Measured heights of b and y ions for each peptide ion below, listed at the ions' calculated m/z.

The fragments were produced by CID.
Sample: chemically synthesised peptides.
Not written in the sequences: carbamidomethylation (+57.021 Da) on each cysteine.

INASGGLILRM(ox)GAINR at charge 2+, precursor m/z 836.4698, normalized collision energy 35
[
m/z 289.162 I 255 y2
m/z 299.171 I 107 b3
m/z 386.203 I 177 b4
m/z 402.246 I 273 y3
m/z 443.225 I 25 b5
m/z 473.283 I 133 y4
m/z 498.303 I 137 b10++
m/z 500.246 I 137 b6
m/z 530.305 I 361 y5
m/z 530.308 I 361 y9++
m/z 586.850 I 447 y10++
m/z 600.332 I 129 b12++
m/z 613.330 I 931 b7
m/z 615.361 I 192 y11++
m/z 635.850 I 168 b13++
m/z 643.872 I 361 y12++
m/z 677.340 I 480 y6
m/z 687.388 I 389 y13++
m/z 692.392 I 227 b14++
m/z 722.906 I 336 y14++
m/z 726.414 I 526 b8
m/z 749.414 I 453 b15++
m/z 839.499 I 20 b9
m/z 946.525 I 184 y8
m/z 995.600 I 999 b10
m/z 1059.609 I 86 y9
m/z 1142.635 I 293 b11
m/z 1172.693 I 95 y10
m/z 1199.656 I 202 b12
m/z 1229.715 I 13 y11
m/z 1270.694 I 563 b13
m/z 1286.736 I 109 y12
m/z 1373.768 I 37 y13
m/z 1383.778 I 470 b14
m/z 1444.805 I 47 y14
m/z 1497.821 I 925 b15
]

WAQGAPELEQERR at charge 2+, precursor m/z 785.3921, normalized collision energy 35
[
m/z 258.124 I 130 b2
m/z 331.220 I 876 y2
m/z 386.182 I 473 b3
m/z 415.728 I 101 y6++
m/z 443.204 I 201 b4
m/z 460.263 I 15 y3
m/z 480.249 I 30 y7++
m/z 514.241 I 376 b5
m/z 528.775 I 740 y8++
m/z 564.294 I 275 y9++
m/z 588.321 I 906 y4
m/z 592.805 I 537 y10++
m/z 611.294 I 44 b6
m/z 656.834 I 618 y11++
m/z 692.352 I 628 y12++
m/z 698.336 I 102 b12++
m/z 717.364 I 138 y5
m/z 740.336 I 315 b7
m/z 830.448 I 999 y6
m/z 853.420 I 68 b8
m/z 959.490 I 36 y7
m/z 982.463 I 300 b9
m/z 1056.543 I 830 y8
m/z 1110.521 I 281 b10
m/z 1127.580 I 48 y9
m/z 1184.602 I 255 y10
m/z 1239.564 I 509 b11
m/z 1312.660 I 20 y11
m/z 1383.698 I 15 y12
m/z 1395.665 I 654 b12
]

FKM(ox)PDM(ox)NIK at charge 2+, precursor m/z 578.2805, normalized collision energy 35
[
m/z 260.197 I 8 y2
m/z 261.141 I 1 y4++
m/z 276.171 I 454 b2
m/z 318.147 I 6 b5++
m/z 367.181 I 7 y6++
m/z 374.240 I 16 y3
m/z 423.206 I 284 b3
m/z 440.699 I 70 y7++
m/z 448.686 I 18 b7++
m/z 504.746 I 130 y8++
m/z 505.228 I 130 b8++
m/z 520.259 I 29 b4
m/z 521.275 I 212 y4
m/z 635.286 I 135 b5
m/z 636.302 I 50 y5
m/z 733.355 I 999 y6
m/z 782.321 I 14 b6
m/z 880.390 I 734 y7
m/z 896.364 I 18 b7
m/z 1008.485 I 11 y8
m/z 1009.448 I 78 b8
]

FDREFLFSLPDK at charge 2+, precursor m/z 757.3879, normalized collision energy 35
[
m/z 262.140 I 42 y2
m/z 263.103 I 4 b2
m/z 353.692 I 1 y6++
m/z 359.193 I 515 y3
m/z 419.204 I 20 b3
m/z 472.277 I 62 y4
m/z 478.237 I 1 b7++
m/z 521.753 I 4 b8++
m/z 548.246 I 23 b4
m/z 548.290 I 23 y9++
m/z 559.309 I 112 y5
m/z 578.295 I 5 b9++
m/z 626.340 I 514 y10++
m/z 626.822 I 514 b10++
m/z 683.854 I 17 y11++
m/z 684.335 I 17 b11++
m/z 695.315 I 38 b5
m/z 706.377 I 104 y6
m/z 808.399 I 115 b6
m/z 819.461 I 38 y7
m/z 955.467 I 205 b7
m/z 966.529 I 34 y8
m/z 1042.499 I 157 b8
m/z 1095.572 I 32 y9
m/z 1155.583 I 999 b9
m/z 1251.673 I 2 y10
m/z 1252.636 I 3 b10
m/z 1366.700 I 1 y11
m/z 1367.663 I 138 b11
]

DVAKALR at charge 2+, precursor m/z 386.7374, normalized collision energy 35
[
m/z 175.119 I 999 y1
m/z 215.103 I 202 b2
m/z 243.140 I 206 b5++
m/z 244.171 I 63 y4++
m/z 286.140 I 58 b3
m/z 288.203 I 150 y2
m/z 329.224 I 321 y6++
m/z 359.240 I 548 y3
m/z 414.235 I 58 b4
m/z 485.272 I 142 b5
m/z 487.335 I 108 y4
m/z 558.372 I 199 y5
m/z 598.356 I 179 b6
m/z 657.441 I 9 y6
]

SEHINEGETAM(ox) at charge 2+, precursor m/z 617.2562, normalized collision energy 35
[
m/z 217.082 I 11 b2
m/z 237.090 I 220 y2
m/z 338.138 I 419 y3
m/z 354.141 I 48 b3
m/z 384.170 I 1 b7++
m/z 467.181 I 197 y4
m/z 467.225 I 197 b4
m/z 499.215 I 27 b9++
m/z 509.219 I 11 y9++
m/z 524.202 I 254 y5
m/z 534.733 I 176 b10++
m/z 581.268 I 192 b5
m/z 653.245 I 127 y6
m/z 710.310 I 317 b6
m/z 767.288 I 208 y7
m/z 767.332 I 208 b7
m/z 880.372 I 45 y8
m/z 896.374 I 879 b8
m/z 997.422 I 377 b9
m/z 1017.431 I 10 y9
m/z 1068.459 I 999 b10
]

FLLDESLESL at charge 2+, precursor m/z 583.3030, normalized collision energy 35
[
m/z 219.134 I 363 y2
m/z 261.160 I 125 b2
m/z 348.177 I 207 y3
m/z 374.244 I 114 b3
m/z 461.261 I 897 y4
m/z 489.271 I 187 b4
m/z 548.293 I 999 y5
m/z 618.313 I 735 b5
m/z 677.335 I 153 y6
m/z 705.345 I 278 b6
m/z 792.362 I 193 y7
m/z 818.429 I 345 b7
m/z 905.446 I 119 y8
m/z 947.472 I 908 b8
m/z 1018.530 I 41 y9
m/z 1034.504 I 414 b9
]

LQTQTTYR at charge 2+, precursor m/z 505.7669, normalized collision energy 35
[
m/z 175.119 I 10 y1
m/z 242.150 I 281 b2
m/z 334.672 I 1 y5++
m/z 338.182 I 40 y2
m/z 343.198 I 53 b3
m/z 385.196 I 9 y6++
m/z 439.230 I 49 y3
m/z 449.225 I 34 y7++
m/z 471.256 I 24 b4
m/z 540.278 I 92 y4
m/z 572.304 I 17 b5
m/z 668.336 I 109 y5
m/z 673.352 I 10 b6
m/z 769.384 I 999 y6
m/z 836.415 I 8 b7
m/z 897.442 I 8 y7
]